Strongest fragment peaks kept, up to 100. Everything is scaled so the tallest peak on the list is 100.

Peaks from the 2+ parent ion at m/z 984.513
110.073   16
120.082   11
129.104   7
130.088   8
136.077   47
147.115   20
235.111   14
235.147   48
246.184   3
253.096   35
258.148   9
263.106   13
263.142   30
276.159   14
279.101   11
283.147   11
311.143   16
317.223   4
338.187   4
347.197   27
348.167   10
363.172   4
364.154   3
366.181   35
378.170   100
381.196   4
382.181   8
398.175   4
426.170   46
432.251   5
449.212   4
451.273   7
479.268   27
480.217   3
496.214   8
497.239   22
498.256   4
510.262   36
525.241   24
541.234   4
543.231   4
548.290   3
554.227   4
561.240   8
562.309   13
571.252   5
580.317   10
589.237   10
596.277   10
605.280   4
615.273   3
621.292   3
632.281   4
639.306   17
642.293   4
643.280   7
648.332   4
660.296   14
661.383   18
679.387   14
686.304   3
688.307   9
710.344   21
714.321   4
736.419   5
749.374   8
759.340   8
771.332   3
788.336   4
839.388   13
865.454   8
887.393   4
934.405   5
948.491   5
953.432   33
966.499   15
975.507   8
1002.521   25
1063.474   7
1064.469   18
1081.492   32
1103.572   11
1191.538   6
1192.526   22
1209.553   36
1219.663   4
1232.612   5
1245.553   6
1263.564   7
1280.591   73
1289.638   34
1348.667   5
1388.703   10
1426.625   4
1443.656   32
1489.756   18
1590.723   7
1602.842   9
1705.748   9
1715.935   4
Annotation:
- 147.115: y1 +K
- 246.184: y2 +V
- 317.223: y3 +A
- 432.251: y4 +D
- 648.332: y6 +TD
- 749.374: y7 +T
- 1002.521: y10 +PGV
- 1103.572: y11 +T
- 1232.612: y12 +E
- 1289.638: y13 +G
- 1388.703: y14 +V
- 1489.756: y15 +T
- 1602.842: y16 +I
- 1715.935: y17 +I
- 253.096: b2 +HD
- 366.181: b3 +I
- 479.268: b4 +I
- 580.317: b5 +T
- 679.387: b6 +V
- 865.454: b8 +GE
- 966.499: b9 +T
- 129.104: y1-H2O
- 130.088: y1-NH3
- 562.309: b5-H2O
- 948.491: b9-H2O
- 338.187: a3
- 451.273: a4
- 975.507: precursor-H2O^2
- 258.148: int TVG
- 110.073: immonium H
Top hit: HDIITVGETPGVTTDDAVK, probability 99%
PTMs: none | Molecular formula: C84H138N22O32 | Monoisotopic mass: 1966.9848 Da | Bonds covered: 14 of 18 | Organism: Leuconostoc gelidum | Neutral mass: 1967.011 Da | Order taken from the database: H1-D2, P10-V12, T14-D15

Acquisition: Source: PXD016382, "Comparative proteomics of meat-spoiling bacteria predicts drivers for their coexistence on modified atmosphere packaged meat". The sample: material: bacterial cells; medium: meat simulation medium; time: exponential growth phase. Enzymatic digestion was performed using trypsin. Instrument: Q Exactive HF-X; fragmentation: HCD.